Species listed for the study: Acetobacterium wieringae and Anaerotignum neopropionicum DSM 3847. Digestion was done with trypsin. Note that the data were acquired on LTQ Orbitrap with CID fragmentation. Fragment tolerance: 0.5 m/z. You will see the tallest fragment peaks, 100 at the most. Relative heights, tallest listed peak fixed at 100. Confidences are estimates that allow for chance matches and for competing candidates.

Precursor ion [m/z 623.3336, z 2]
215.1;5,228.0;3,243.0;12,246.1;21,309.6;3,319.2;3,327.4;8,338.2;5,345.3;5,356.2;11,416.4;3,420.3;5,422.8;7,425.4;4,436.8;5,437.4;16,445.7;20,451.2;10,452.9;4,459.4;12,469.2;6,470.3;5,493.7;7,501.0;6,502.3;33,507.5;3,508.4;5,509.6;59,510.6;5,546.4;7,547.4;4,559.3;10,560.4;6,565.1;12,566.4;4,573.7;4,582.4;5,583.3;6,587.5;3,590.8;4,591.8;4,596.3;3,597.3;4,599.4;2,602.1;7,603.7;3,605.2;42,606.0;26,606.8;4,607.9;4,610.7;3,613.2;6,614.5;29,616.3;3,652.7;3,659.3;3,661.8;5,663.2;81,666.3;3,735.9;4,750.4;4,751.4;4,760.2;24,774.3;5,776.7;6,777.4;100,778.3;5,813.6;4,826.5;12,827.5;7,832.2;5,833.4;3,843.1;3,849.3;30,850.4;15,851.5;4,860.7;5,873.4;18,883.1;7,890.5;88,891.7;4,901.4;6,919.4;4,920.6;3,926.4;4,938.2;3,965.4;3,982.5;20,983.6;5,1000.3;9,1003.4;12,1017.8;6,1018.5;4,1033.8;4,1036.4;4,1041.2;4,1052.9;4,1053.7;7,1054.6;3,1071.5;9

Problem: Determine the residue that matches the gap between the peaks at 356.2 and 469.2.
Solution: The gap comes to 113.0. The residue that fits is leucine or isoleucine (L/I), residue mass 113.1.

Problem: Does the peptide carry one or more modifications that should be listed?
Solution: Yes. To be listed: oxidation on M7.

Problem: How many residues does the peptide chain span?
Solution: Length: 11 residues.

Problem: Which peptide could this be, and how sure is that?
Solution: ELILNGM[Oxidation]NVAR (confident)

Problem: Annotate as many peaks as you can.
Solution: {"215.1": "a2", "243.0": "b2", "246.1": "y2", "338.2": "b3-H2O", "356.2": "b3", "445.7": "y8 2+", "451.2": "b4-H2O", "459.4": "y4", "469.2": "b4", "502.3": "y9 2+", "565.1": "b5-H2O", "583.3": "b5", "614.5": "parent-H2O 2+", "663.2": "y6", "760.2": "y7-NH3", "777.4": "y7", "778.3": "y7 isotope", "873.4": "y8-NH3 or a8", "890.5": "y8", "891.7": "y8 isotope", "901.4": "b8", "982.5": "b9-H2O", "983.6": "b9-H2O isotope", "1000.3": "b9", "1003.4": "y9", "1071.5": "b10"}